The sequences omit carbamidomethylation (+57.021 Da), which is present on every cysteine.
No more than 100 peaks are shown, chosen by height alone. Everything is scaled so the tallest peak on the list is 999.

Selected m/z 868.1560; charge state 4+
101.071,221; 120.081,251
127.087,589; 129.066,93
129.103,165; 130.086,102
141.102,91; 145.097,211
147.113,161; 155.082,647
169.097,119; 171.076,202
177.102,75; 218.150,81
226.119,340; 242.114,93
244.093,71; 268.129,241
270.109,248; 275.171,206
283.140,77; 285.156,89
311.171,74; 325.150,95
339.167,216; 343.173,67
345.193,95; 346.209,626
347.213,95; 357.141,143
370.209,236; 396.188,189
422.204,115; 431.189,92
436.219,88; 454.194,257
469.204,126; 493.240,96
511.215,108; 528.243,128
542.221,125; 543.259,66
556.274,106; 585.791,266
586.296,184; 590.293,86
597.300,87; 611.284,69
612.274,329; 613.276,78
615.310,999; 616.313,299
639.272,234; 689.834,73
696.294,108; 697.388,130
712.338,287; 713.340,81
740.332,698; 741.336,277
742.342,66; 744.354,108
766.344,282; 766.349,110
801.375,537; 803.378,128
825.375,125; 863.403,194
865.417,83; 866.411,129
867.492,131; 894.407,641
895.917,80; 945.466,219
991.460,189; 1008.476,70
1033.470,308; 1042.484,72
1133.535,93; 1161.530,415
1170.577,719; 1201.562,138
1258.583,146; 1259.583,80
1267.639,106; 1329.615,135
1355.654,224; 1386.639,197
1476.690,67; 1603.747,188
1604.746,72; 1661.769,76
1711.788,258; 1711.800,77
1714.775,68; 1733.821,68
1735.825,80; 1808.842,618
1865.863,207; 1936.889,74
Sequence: none found

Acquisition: Sample organism: Equus caballus. Sample conditions: material: superficial digital flexor tendon fascicles; time: 1-2 years. Digestion: trypsin. Acquisition instrument: Q Exactive.